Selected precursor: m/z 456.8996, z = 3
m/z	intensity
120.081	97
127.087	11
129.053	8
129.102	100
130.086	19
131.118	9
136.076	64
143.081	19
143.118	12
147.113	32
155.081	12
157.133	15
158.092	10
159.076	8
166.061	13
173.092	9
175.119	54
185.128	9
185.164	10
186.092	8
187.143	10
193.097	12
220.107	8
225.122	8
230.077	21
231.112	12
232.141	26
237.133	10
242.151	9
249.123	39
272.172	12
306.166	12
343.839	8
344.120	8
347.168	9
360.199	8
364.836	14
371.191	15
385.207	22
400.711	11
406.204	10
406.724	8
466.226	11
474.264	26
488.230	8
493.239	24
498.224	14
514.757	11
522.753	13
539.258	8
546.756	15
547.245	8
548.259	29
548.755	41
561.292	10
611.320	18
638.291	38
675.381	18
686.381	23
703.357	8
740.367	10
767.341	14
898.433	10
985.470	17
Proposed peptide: AAIQSSAEHGIER 0.99
Molecular formula: C56H93N19O21
Share of listed intensity explained: 24%
From protein: Protein WALLS ARE THIN 1 (WAT1, Q94AP3)
Protein positions: 353-365
Taxon: Arabidopsis thaliana
Measured neutral mass: 1367.677 Da
Ion assignments: y1+ +R at 175.119, y4+ +GIE at 474.264, y5+ +H at 611.320, y5++ at 306.166, y6+ +E at 740.367, y7++ +A at 406.204, y8+ +S at 898.433, y9+ +S at 985.470, y9++ at 493.239, b2+ +AA at 143.081, y1-NH3+ at 158.092, y10-H2O++ at 548.259, y10-NH3++ at 548.755

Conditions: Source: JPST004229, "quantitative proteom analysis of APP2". Organism: Arabidopsis thaliana. The peptides result from digestion with trypsin. Acquired on Orbitrap Exploris 480 with HCD.